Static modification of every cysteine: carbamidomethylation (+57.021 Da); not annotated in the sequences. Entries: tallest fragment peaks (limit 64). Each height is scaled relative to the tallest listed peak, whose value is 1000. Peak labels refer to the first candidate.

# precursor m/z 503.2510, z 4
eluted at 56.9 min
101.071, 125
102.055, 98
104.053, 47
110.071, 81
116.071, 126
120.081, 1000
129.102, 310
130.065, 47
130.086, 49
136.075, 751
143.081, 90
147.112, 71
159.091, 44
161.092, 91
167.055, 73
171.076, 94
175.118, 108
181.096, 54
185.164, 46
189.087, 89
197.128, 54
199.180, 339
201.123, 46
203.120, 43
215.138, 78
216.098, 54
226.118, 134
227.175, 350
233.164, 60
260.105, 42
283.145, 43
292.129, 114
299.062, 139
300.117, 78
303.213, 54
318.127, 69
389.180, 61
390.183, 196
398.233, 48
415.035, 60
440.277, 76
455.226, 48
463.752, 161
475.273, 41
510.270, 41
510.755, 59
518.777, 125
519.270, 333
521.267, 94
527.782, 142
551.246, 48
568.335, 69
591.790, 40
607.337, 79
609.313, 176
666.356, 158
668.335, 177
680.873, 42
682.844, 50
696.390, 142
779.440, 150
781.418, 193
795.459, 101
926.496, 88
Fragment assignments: y1 = 147.112 | y2 = 303.213 | y3 = 440.277 | y4 = 568.335 | y5 = 696.390 | y6 = 795.459 | y6++ = 398.233 | y7 = 926.496 | y7++ = 463.752 | y8++ = 527.782 | y9++ = 609.313 | y10++ = 682.844 | b2 = 189.087 | b3 = 318.127 | y1-H2O = 129.102 | y1-NH3 = 130.086 | y8-NH3++ = 519.270 | b2-H2O = 171.076 | b3-H2O = 300.117 | a2 = 161.092 | int LT-H2O = 197.128 | int LT = 215.138 | int TN = 216.098 | int QM = 260.105 | int YQ = 292.129 | imm(Q) = 101.071 | imm(E) = 102.055 | imm(M) = 104.053 | imm(H) = 110.071 | imm(F) = 120.081 | imm(Y) = 136.075
Top candidate: STELTNFYQMVQQHRK
Certainty: 99%
Runners-up: none
PTMs: none
Formula: C87H136N26O27S
Calculated monoisotopic mass: 2008.9789 Da
Error: -2.0 ppm
Matched intensity: 59%
Cleavages seen: 12 of 15
Observed mass: 2008.975 Da

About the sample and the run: The biological material was derived from Homo sapiens. Conditions of this sample: material: ejaculated spermatozoa. Proteolysis was carried out with trypsin. Which fragmentation method? HCD.